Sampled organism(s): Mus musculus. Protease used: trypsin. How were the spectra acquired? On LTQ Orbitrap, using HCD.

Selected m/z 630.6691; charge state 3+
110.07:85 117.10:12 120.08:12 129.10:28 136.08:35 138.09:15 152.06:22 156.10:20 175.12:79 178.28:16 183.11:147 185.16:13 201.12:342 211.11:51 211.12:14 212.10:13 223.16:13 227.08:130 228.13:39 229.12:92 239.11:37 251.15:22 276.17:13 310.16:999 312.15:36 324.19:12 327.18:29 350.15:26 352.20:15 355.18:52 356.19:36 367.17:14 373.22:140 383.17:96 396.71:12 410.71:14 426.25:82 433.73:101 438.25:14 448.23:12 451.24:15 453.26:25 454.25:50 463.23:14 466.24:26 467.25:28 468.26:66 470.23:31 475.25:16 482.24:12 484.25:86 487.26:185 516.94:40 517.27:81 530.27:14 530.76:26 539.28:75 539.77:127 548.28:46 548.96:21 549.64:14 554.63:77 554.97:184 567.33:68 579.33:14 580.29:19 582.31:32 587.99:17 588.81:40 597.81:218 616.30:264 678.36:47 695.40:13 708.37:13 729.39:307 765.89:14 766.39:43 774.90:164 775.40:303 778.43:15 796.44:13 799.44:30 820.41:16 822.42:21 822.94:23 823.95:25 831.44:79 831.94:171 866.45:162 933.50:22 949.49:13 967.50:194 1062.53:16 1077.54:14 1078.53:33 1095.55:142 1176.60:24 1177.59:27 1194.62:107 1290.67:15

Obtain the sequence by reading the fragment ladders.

The neutral mass is 1888.985 Da for the 3+ precursor at m/z 630.6691.

y series | from C-terminus | start H2O + H+ (19.018):
y1 175.12: +156.10 = R
y2 276.17: +101.05 = T
y3 373.22: +97.05 = P
y4 487.26: +114.04 = N
y5 616.30: +129.04 = E
y6 729.39: +113.09 = L/I
y7 866.45: +137.06 = H
y8 967.50: +101.05 = T
y9 1095.55: +128.05 = Q
y10 1194.62: +99.07 = V
From the end of the y ladder to the whole peptide (MH+): 695.37 = an unassigned stretch

What the steps support is [695.37]VQTHLENPTR; they leave the rest open. Read L as L or I.

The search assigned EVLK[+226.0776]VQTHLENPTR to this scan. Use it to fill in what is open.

Gap 695.37 -> EVLK[+226.0776] (695.368)
Calculated mass 1888.983 Da; observed 1888.985 Da.

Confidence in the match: fairly high
Ion assignments: 175.12 = y1 | 276.17 = y2 | 373.22 = y3 | 487.26 = y4 | 616.30 = y5 | 729.39 = y6 | 866.45 = y7 | 433.73 = y7++ | 967.50 = y8 | 484.25 = y8++ | 1095.55 = y9 | 548.28 = y9++ | 1194.62 = y10 | 597.81 = y10++ | 774.90 = y11++ | 516.94 = y11+++ | 831.44 = y12++ | 554.63 = y12+++ | 229.12 = b2 | 356.19 = y3-NH3 | 470.23 = y4-NH3 | 949.49 = y8-H2O | 475.25 = y8-H2O++ | 1077.54 = y9-H2O | 1078.53 = y9-NH3 | 539.28 = y9-H2O++ | 539.77 = y9-NH3++ | 1176.60 = y10-H2O | 1177.59 = y10-NH3 | 588.81 = y10-H2O++ | 765.89 = y11-H2O++ | 766.39 = y11-NH3++ | 211.11 = b2-H2O | 324.19 = b3-H2O | 678.36 = b4-H2O | 201.12 = a2 | 211.12 = internal TH-CO | 212.10 = internal NP | 223.16 = internal HL-CO | 228.13 = internal VQ | 239.11 = internal TH | 251.15 = internal HL | 352.20 = internal THL | 367.17 = internal QTH | 426.25 = internal K[+226.0776]V-CO | 454.25 = internal K[+226.0776]V | 466.24 = internal VQTH | 468.26 = internal LK[+226.0776] | 567.33 = internal VLK[+226.0776] | 582.31 = internal K[+226.0776]VQ | 110.07 = imm(H) | 775.40 = y11++ M+1